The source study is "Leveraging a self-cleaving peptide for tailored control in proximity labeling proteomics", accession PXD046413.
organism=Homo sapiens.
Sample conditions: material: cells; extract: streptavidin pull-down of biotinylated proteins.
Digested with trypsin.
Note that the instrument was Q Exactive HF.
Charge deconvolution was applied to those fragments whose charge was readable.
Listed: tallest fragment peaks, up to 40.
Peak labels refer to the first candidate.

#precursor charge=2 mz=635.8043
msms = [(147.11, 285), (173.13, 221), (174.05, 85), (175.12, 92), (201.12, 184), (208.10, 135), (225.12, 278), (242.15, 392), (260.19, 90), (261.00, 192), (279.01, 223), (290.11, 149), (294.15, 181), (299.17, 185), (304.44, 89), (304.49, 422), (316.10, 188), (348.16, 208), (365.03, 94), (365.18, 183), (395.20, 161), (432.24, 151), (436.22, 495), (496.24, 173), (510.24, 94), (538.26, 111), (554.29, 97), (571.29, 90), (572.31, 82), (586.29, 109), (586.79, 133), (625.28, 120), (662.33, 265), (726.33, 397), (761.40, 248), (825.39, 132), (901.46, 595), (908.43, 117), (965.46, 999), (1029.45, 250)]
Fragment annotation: y1 147.11 | b2-NH3 225.12 | b2 242.15 | y2 294.15 | b3 299.17 | int(M[Oxidation]VT) 348.16 | y3 395.20 | y4-CH4SO 432.24 | y4 496.24 | y5 625.28 | y6-CH4SO 662.33 | y6 726.33 | y7-CH4SO 761.40 | y7 825.39 | y8-CH4SO 908.43 | y9-CH4SO 965.46 | y9 1029.45
Top hit: LQGM[Oxidation]VTETTM[Oxidation]K (0.99)
Elemental formula: C51H91N13O20S2; Monoisotopic mass: 1269.5945 Da; Precursor error: -0.3 ppm; Explained intensity: 52%; Cleavages seen: 9 of 10; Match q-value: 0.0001; Taxon: Homo sapiens; Neutral mass: 1269.594 Da